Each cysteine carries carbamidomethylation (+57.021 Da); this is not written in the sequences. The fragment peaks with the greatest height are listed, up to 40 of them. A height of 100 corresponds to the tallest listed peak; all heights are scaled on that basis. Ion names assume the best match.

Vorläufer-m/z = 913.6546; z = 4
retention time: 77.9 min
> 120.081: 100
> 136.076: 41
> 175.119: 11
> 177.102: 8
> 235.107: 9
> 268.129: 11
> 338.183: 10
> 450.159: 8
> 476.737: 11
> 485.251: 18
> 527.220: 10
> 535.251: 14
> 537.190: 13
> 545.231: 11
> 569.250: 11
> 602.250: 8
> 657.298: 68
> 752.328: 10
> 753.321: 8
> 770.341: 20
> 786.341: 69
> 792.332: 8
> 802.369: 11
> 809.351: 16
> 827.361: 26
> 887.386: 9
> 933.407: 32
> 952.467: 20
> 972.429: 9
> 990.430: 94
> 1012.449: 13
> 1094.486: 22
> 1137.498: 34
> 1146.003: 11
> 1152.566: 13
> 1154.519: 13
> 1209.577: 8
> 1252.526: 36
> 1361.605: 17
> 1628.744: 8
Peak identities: [(175.119, "y1 +R"), (338.183, "y2 +Y"), (485.251, "y3 +F"), (657.298, "y5 +GD"), (786.341, "y6 +E"), (933.407, "y7 +F"), (990.430, "y8 +G"), (1137.498, "y9 +F"), (569.250, "y9 2+"), (1252.526, "y10 +D"), (1012.449, "y19 2+"), (1146.003, "y22 2+ +PP[Oxidation]G"), (545.231, "b6"), (602.250, "b7 +G"), (770.341, "b9 +PA"), (827.361, "b10 +G"), (1094.486, "b13 +PP[Oxidation]G"), (1361.605, "b16 +PP[Oxidation]G"), (527.220, "b6-H2O"), (752.328, "b9-H2O"), (753.321, "b9-NH3"), (809.351, "b10-H2O"), (268.129, "GPP[Oxidation] internal"), (535.251, "PP[Oxidation]GPP[Oxidation]G internal"), (120.081, "imm F"), (136.076, "imm Y")]
ID: GSQGSQGPAGPP[Oxidation]GPP[Oxidation]GPP[Oxidation]GPPGVSGGGYDFGFEGDFYR, 30%
Measured neutral mass: 3650.589 Da

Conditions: Sample: Rattus norvegicus. Recorded for this sample: material: decellularized polycaprolactone fiber reinforced biotube. enzyme=trypsin. Instrument: Orbitrap Fusion; fragmentation: HCD.